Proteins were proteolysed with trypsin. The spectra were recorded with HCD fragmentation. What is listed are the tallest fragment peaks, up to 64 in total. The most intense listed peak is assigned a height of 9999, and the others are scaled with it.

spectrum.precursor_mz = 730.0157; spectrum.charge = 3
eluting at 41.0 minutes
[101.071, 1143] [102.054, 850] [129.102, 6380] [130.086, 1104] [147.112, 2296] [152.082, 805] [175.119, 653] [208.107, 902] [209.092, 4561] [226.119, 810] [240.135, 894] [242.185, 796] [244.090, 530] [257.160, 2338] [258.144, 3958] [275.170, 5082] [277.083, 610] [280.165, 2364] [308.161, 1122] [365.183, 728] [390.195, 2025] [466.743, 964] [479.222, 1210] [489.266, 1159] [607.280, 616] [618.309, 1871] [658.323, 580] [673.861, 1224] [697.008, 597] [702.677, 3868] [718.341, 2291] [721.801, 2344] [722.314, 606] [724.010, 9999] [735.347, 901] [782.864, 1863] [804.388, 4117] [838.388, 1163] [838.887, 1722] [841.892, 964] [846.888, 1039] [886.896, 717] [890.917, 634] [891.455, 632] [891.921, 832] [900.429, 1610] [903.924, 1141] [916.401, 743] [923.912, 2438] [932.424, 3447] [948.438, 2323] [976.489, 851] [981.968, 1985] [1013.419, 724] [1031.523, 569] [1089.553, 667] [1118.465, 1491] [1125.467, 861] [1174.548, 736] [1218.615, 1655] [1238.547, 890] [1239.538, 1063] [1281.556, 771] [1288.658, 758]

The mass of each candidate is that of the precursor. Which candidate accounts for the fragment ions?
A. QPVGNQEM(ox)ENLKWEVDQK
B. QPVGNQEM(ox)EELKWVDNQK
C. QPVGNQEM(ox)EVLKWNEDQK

QPVGNQEM(ox)ENLKWEVDQK, listed as A.

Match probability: 99%
Explained peaks:
| m/z | ion |
|---|---|
| 101.071 | a1 |
| 102.054 | Imm-E |
| 129.102 | y1-H2O |
| 130.086 | y1-NH3 |
| 147.112 | y1 |
| 208.107 | b2-H2O |
| 209.092 | b2-NH3 |
| 226.119 | b2 |
| 242.185 | int(LK) |
| 244.090 | int(EN) |
| 257.160 | y2-H2O |
| 258.144 | y2-NH3 |
| 275.170 | y2 |
| 277.083 | int(EM(ox)) |
| 308.161 | b3-NH3 |
| 365.183 | b4-NH3 |
| 390.195 | y3 |
| 466.743 | y7++ |
| 479.222 | b5-NH3 |
| 489.266 | y4 |
| 607.280 | b6-NH3 |
| 618.309 | y5 |
| 718.341 | y11++ |
| 724.010 | parent-H2O+++ |
| 735.347 | b7-H2O |
| 782.864 | y12++ |
| 804.388 | y6 |
| 838.388 | y13-NH3++ |
| 838.887 | y13-NH3++ isotope |
| 841.892 | b14-NH3++ |
| 846.888 | y13++ |
| 890.917 | b15-H2O++ |
| 900.429 | y15-CH4SO++ |
| 903.924 | y14++ |
| 923.912 | y15-NH3++ |
| 932.424 | y15++ |
| 948.438 | b16-H2O++ |
| 981.968 | y16++ |
| 1125.467 | b10-H2O |
| 1238.547 | b11-H2O |
| 1239.538 | b11-NH3 |
| 1288.658 | y10 |